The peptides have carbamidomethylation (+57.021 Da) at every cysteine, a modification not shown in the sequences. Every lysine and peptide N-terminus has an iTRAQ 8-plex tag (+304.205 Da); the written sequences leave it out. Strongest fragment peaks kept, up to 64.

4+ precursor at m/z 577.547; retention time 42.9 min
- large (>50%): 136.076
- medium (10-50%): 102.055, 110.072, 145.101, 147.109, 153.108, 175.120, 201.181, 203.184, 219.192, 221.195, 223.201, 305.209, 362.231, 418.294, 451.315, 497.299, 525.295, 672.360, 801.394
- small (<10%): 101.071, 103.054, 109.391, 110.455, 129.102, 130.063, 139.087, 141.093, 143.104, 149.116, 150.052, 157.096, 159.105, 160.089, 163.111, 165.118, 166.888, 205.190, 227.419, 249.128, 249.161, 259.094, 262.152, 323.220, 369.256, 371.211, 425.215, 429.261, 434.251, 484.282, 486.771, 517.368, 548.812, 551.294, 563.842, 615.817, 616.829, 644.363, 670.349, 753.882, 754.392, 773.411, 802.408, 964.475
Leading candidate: GYFEYIEEN(+0.98)KYSR (high)
Mods: deamidation on N9 | Molecular formula: C92[13C]14H155N23[15N]2O32 | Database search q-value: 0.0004 | Residues whose order the peaks leave open: none
Fragment matches: 102.055 -> imm. E; 136.076 -> imm. Y; 175.120 -> y1+; 259.094 -> internal EE; 262.152 -> y2+; 305.209 -> cleaved tag; 362.231 -> b1+; 425.215 -> y3+; 429.261 -> y4++; 486.771 -> y5++; 497.299 -> a2+; 525.295 -> b2+; 551.294 -> y6++; 615.817 -> y7++; 644.363 -> a3+; 672.360 -> b3+; 753.882 -> y9++; 773.411 -> a4+; 801.394 -> b4+; 964.475 -> b5+

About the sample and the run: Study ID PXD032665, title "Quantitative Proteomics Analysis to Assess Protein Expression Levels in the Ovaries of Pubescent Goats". The biological material was derived from Capra hircus. Experimental condition: strain: Anhui white goat; material: ovary; itraq mix: prepubertal and pubertal ovaries. The peptides result from digestion with trypsin. Mass spectrometer: Q Exactive HF.